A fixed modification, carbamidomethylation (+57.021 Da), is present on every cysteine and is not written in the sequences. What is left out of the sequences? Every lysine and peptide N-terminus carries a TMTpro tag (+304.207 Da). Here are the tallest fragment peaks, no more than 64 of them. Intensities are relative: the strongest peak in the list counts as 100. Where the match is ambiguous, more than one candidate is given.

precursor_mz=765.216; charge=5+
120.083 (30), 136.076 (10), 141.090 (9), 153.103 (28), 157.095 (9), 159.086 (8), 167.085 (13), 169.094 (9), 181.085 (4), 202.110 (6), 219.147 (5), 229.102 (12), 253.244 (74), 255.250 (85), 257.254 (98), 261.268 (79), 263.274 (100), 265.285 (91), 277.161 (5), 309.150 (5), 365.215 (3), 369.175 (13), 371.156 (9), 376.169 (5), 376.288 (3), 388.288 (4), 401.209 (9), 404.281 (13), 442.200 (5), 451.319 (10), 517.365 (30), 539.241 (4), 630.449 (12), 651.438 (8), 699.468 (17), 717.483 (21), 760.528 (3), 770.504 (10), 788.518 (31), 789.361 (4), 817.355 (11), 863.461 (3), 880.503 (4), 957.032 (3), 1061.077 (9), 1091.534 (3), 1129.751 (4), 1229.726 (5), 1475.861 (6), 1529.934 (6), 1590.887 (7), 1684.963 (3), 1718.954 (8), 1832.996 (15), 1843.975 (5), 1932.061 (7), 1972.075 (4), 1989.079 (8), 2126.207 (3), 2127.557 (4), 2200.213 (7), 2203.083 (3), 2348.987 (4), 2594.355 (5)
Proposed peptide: no reliable match

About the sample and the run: The sample is from Cricetulus griseus. The sample: run type: fraction series; strain: CHO-K1 GS; material: cells; extract: tryptic peptides, high pH reversed-phase fraction; fraction: fraction 4. Digested with trypsin. Acquisition instrument: timsTOF Pro.